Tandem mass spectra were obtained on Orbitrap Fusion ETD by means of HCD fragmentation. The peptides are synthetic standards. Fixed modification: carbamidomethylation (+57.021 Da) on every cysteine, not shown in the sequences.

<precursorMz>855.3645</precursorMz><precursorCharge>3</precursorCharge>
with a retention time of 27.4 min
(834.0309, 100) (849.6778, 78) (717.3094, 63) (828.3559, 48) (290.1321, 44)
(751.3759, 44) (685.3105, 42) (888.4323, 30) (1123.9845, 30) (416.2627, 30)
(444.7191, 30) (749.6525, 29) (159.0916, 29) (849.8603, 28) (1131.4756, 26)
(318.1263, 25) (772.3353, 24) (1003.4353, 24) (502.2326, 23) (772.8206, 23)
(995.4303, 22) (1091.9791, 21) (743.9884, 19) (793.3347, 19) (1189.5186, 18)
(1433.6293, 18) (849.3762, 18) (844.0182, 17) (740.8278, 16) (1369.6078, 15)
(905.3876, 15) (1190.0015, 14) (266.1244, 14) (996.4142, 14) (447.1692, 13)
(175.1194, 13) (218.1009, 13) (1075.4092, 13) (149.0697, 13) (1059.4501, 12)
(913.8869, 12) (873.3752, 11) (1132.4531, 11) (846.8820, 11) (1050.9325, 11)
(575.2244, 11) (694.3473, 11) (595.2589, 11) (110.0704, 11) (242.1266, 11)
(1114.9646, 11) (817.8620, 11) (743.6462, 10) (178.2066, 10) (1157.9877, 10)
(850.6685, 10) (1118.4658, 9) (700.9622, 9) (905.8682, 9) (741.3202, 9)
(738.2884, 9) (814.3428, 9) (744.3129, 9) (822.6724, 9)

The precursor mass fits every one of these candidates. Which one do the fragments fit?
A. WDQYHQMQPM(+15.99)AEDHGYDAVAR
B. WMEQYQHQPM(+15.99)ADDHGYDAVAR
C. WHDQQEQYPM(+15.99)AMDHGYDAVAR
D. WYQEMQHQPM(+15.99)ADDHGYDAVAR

Answer: B (WMEQYQHQPM(+15.99)ADDHGYDAVAR).

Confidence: very strong, 99%
Fragment annotation: prec-CH4SO^3 834.0309, prec-NH3^3 849.6778, y(13)^2 717.3094, a(2) 290.1321, y(7) 751.3759, y(13)-CH4SO^2 685.3105, y(8) 888.4323, y(19)^2 1123.9845, y(4) 416.2627, y(8)^2 444.7191, y(19)^3 749.6525, imm W 159.0916, y(15)^2 849.8603, b(8) 1131.4756, b(2) 318.1263, b(7) 1003.4353, y(9)^2 502.2326, b(12)-NH3^2 772.8206, y(17)^2 995.4303, y(19)-CH4SO^2 1091.9791, y(20)^3 793.3347, y(11) 1189.5186, y(13) 1433.6293, prec-H2O^3 849.3762, y(13)-CH4SO 1369.6078, y(16)-NH3^2 905.3876, int QH 266.1244, b(3) 447.1692, y(1) 175.1194, y(18)^2 1059.4501, y(16)^2 913.8869, y(18)-NH3^2 1050.9325, b(4) 575.2244, y(6) 694.3473, y(11)^2 595.2589, imm H 110.0704, y(19)-H2O^2 1114.9646, y(15)-CH4SO^2 817.8620, y(10) 1118.4658, b(5) 738.2884